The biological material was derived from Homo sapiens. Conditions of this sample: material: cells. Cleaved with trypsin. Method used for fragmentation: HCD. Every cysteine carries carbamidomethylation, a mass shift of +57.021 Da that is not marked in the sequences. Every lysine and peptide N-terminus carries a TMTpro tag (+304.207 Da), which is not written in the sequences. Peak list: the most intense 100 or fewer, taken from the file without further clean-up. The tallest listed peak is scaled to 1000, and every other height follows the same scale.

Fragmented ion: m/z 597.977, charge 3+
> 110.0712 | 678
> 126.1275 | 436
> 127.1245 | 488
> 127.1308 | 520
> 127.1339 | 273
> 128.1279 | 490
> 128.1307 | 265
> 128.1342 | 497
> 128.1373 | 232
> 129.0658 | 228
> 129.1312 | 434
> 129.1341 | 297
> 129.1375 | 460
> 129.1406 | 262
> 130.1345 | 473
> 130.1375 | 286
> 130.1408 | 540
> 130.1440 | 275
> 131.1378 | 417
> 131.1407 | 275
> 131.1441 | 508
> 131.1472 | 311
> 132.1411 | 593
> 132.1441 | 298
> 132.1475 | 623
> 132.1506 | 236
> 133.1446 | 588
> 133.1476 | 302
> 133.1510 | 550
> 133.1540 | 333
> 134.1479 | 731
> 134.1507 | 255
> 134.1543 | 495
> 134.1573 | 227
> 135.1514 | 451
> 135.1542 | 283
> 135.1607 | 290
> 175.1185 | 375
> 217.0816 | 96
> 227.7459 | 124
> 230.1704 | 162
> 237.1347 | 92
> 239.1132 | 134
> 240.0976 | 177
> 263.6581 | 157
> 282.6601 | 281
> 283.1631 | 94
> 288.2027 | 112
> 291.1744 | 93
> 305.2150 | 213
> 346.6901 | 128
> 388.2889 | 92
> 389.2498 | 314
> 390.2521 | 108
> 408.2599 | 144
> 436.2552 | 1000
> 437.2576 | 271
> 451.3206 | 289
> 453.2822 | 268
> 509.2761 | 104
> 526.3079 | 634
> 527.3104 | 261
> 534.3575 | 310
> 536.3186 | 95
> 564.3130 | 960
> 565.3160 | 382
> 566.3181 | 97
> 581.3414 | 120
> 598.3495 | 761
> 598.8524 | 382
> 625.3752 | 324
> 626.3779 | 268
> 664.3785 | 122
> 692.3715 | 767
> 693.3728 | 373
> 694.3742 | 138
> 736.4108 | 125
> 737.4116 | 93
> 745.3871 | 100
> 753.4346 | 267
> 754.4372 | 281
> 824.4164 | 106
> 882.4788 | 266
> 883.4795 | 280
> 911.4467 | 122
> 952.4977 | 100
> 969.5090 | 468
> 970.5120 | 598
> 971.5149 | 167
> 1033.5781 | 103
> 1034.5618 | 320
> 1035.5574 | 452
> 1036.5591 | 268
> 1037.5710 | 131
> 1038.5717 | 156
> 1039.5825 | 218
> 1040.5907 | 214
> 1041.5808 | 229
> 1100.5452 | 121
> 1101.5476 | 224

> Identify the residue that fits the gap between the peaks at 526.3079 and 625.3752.
That is a gap of 99.0673, so it matches valine (V) (residue mass 99.0684).

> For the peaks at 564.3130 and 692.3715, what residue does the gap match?
For a gap of 128.0585, the match is glutamine (Q), with residue mass 128.0586.

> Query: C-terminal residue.
Arginine (R).

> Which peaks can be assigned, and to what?
immonium H at 110.0712, reporter at 126.1275, reporter at 127.1245, reporter at 127.1308, reporter at 127.1339, reporter at 128.1279, reporter at 128.1307, reporter at 128.1342, reporter at 128.1373, reporter at 129.1312, reporter at 129.1341, reporter at 129.1375, reporter at 129.1406, reporter at 130.1345, reporter at 130.1375, reporter at 130.1408, reporter at 130.1440, reporter at 131.1378, reporter at 131.1407, reporter at 131.1441, reporter at 131.1472, reporter at 132.1411, reporter at 132.1441, reporter at 132.1475, reporter at 132.1506, reporter at 133.1446, reporter at 133.1476, reporter at 133.1510, reporter at 133.1540, reporter at 134.1479, reporter at 134.1507, reporter at 134.1543, reporter at 134.1573, reporter at 135.1514, reporter at 135.1542, reporter at 135.1607, y1 at 175.1185, internal SE at 217.0816, internal VH at 237.1347, internal HT at 239.1132, y4^2+ at 263.6581, y2 at 288.2027, whole tag at 305.2150, y3 at 389.2498, y3 13C at 390.2521, a1 at 408.2599, b1 at 436.2552, b1 13C at 437.2576, y4 at 526.3079, y4 13C at 527.3104, a2 at 536.3186, b2 at 564.3130, b2 13C at 565.3160, b2 13C2 at 566.3181, y5 at 625.3752, y5 13C at 626.3779, a3 at 664.3785, b3 at 692.3715, b3 13C at 693.3728, b3 13C2 at 694.3742, y6-NH3 at 736.4108, y6-NH3 13C at 737.4116, y6 at 753.4346, y7 at 882.4788, y7 13C at 883.4795, y8 at 969.5090, y9 at 1100.5452

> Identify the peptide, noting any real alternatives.
MQQMSEQVHTLR - 99%

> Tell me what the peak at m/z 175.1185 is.
The ion at m/z 175.1185 is y1, corresponding to the last residue (R), charge 1+.